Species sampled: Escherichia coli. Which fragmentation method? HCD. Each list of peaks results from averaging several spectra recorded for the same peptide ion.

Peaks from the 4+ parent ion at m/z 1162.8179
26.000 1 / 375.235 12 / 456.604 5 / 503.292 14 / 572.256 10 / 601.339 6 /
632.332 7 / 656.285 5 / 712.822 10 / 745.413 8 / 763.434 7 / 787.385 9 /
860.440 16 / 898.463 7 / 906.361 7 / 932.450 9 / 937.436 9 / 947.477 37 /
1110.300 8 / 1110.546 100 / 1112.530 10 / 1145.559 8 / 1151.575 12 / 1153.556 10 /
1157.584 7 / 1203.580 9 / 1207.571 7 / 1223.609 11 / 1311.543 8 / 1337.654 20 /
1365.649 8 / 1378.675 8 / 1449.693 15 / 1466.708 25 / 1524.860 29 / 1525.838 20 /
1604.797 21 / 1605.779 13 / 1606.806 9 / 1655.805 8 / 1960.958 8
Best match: SQSM[+15.9949]VDGNAYELLLDLFETKIEQLADEIENIYSDLEQLSR
Confidence: 0.90
Monoisotopic mass: 4647.2426 Da; Share of listed intensity explained: 50%; Protein match: Magnesium transport protein CorA (corA, P0ABI4); Protein positions: 121-160; Order not fixed by the main ion series: S1-A9, Y10-L12, L13-I28, L38-R40
Assigned peaks:
- y3+, 375.235
- y4+, 503.292
- y5+, 632.332
- y6+, 745.413
- y7+, 860.440
- b9+, 906.361
- y8+, 947.477
- y9+, 1110.546
- y10+, 1223.609
- b12+, 1311.543
- y11+, 1337.654
- y12-NH3+, 1449.693
- y12+, 1466.708